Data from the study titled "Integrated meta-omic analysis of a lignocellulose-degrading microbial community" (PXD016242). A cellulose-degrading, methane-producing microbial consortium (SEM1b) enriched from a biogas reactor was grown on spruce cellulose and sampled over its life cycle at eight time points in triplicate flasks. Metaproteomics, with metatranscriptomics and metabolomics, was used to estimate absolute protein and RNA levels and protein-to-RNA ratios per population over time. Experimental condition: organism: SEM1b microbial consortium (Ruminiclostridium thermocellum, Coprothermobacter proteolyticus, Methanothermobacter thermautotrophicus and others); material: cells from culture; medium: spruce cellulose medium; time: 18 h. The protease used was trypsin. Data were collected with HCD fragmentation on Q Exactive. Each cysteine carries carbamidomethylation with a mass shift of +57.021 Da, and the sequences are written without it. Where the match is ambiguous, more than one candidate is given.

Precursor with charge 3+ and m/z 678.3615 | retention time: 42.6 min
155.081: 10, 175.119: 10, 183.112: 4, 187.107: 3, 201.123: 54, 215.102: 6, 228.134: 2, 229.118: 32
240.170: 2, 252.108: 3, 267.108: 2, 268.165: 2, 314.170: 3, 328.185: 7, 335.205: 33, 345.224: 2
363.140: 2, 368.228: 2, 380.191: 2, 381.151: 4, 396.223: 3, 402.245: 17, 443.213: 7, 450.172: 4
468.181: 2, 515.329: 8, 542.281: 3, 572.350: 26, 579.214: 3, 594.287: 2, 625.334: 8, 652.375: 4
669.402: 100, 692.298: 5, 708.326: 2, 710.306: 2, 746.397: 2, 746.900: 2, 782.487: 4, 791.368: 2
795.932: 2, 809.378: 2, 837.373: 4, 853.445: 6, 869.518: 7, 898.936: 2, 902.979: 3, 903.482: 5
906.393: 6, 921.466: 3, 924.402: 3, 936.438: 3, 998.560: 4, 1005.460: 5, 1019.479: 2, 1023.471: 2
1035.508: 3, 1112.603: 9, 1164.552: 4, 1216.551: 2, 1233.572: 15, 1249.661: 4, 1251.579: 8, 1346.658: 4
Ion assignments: 175.119 [y1], 345.224 [y3], 402.245 [y4], 515.329 [y5], 572.350 [y6], 669.402 [y7], 335.205 [y7++], 782.487 [y8], 869.518 [y9], 998.560 [y10], 1112.603 [y11], 1249.661 [y12], 625.334 [y12++], 746.397 [y14++], 795.932 [y15++], 853.445 [y16++], 902.979 [y17++], 229.118 [b2], 328.185 [b3], 443.213 [b4], 542.281 [b5], 921.466 [b8], 1035.508 [b9], 1164.552 [b10], 1251.579 [b11], 652.375 [y7-NH3], 1233.572 [b11-H2O], 1346.658 [b12-H2O], 201.123 [a2], 155.081 [int. PG], 187.107 [int. VD-CO], 215.102 [int. VD], 228.134 [int. GIG], 252.108 [int. HN], 267.108 [int. EH], 268.165 [int. IPG], 314.170 [int. VDV], 363.140 [int. EHN-H2O], 380.191 [int. LEH], 381.151 [int. EHN], 396.223 [int. PGIGA], 468.181 [int. HNES], 746.900 [y14++ M+1], 903.482 [y17++ M+1]
Ranked matches:
1) DLVDVLEHNESIPGIGAVR 99%
Calculated monoisotopic mass: 2032.0589 Da
Precursor error: +1.8 ppm
Bonds covered: 15 of 18
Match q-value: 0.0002
Organism: Coprothermobacter proteolyticus
Residues the ladder does not order: D1-L2, L6-E7, A17-V18